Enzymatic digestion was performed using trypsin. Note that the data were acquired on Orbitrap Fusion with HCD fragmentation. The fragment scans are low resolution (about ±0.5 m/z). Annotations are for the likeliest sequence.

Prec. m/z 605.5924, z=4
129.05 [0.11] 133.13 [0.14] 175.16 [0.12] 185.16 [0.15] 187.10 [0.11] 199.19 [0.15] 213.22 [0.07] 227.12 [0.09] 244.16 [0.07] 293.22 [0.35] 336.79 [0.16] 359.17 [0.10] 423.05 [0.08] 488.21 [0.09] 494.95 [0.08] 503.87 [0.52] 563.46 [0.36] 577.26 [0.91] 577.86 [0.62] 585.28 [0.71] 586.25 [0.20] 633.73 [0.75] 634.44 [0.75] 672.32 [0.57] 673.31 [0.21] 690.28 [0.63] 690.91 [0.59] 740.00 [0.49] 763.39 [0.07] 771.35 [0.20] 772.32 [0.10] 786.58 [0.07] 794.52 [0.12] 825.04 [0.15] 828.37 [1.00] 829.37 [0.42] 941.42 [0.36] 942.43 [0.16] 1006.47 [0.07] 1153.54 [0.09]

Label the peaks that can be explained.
{"828.37": "y8", "577.26": "y11^2 or b9^2", "633.73": "b10^2 or y12^2", "585.28": "y5", "690.28": "b11^2", "672.32": "y6", "503.87": "b8^2", "740.00": "b12^2", "829.37": "y8+i", "941.42": "y9", "293.22": "y5^2", "673.31": "y6+i", "771.35": "y7", "586.25": "y5+i", "336.79": "y6^2", "942.43": "y9+i", "825.04": "b14^2", "175.16": "y1", "772.32": "y7+i", "359.17": "y3", "488.21": "y4", "1153.54": "b9 or y11", "423.05": "b3", "1006.47": "b8", "763.39": "b6"}

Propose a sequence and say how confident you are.
ERHQIVENFLLVLGVSPEIAR
Confidence in the match: 99%

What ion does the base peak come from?
The peak at m/z 828.37 is y8: the last 8 residues (GVSPEIAR), charge 1+.

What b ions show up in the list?
b3, b6, b8, b11, b12 and b14.